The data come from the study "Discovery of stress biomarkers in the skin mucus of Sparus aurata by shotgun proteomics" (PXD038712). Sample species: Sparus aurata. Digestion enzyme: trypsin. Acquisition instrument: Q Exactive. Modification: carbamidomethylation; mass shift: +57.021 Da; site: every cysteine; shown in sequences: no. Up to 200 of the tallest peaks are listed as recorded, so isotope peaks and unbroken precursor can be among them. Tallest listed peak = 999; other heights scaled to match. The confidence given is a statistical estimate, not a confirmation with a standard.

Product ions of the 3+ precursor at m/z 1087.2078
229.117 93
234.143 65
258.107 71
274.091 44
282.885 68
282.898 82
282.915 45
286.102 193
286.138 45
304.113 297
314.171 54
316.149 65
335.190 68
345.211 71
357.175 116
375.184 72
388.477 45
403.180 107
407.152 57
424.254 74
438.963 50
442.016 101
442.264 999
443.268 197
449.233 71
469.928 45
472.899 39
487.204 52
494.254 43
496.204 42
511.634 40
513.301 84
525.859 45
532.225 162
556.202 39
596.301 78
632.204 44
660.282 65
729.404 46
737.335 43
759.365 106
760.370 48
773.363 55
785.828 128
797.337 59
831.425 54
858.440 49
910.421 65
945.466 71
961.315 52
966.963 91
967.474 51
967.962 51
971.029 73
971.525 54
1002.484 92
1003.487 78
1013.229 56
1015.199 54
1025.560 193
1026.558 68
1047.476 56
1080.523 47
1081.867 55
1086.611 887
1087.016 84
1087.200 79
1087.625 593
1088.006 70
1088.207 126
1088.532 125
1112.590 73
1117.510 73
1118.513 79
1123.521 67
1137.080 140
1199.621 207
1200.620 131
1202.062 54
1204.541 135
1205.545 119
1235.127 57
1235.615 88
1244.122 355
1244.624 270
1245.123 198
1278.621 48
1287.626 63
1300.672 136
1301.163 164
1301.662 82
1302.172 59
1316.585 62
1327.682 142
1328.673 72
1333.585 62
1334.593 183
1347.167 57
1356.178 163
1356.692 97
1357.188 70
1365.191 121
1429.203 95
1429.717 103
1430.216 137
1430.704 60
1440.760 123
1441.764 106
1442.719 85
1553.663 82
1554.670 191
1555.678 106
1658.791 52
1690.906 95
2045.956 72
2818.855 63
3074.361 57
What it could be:
  SSEVEQLSQSEDHLHLLQSSPSLNTAPPTK [very high, 99%]
Elemental formula: C138H223N39O52; Calculated mass: 3258.6004 Da; Precursor mass error: +0.4 ppm; Explained intensity: 46%; Neutral mass: 3258.602 Da; Stretches of unproven order: S1-E3, S8-D12, H13-L14, H15-L16, P21-T25, P28-K30
Peaks accounted for: 229.117 [internal-EV], 258.107 [internal-EQ], 286.102 [b3-H2O], 304.113 [b3], 316.149 [internal-SEV], 345.211 [y3], 357.175 [internal-VEQ], 375.184 [a4], 403.180 [b4], 424.254 [y4-H2O], 442.264 [y4], 443.268 [y4 isotope], 513.301 [y5], 532.225 [b5], 660.282 [b6], 773.363 [b7], 910.421 [b16++], 966.963 [b17++], 971.029 [y18++], 971.525 [y18++ isotope], 1025.560 [y10], 1026.558 [y10 isotope], 1087.200 [parent+++], 1112.590 [y11], 1199.621 [y12], 1200.620 [y12 isotope], 1235.127 [y23-H2O++], 1244.122 [y23++], 1244.624 [y23++ isotope], 1245.123 [y23++ 2nd isotope], 1300.672 [y24++], 1301.163 [y24++ isotope], 1301.662 [y24++ 2nd isotope], 1302.172 [y24++ 3rd isotope], 1327.682 [y13], 1356.178 [y25-NH3++], 1429.203 [y26++], 1440.760 [y14], 1441.764 [y14 isotope], 1690.906 [y16]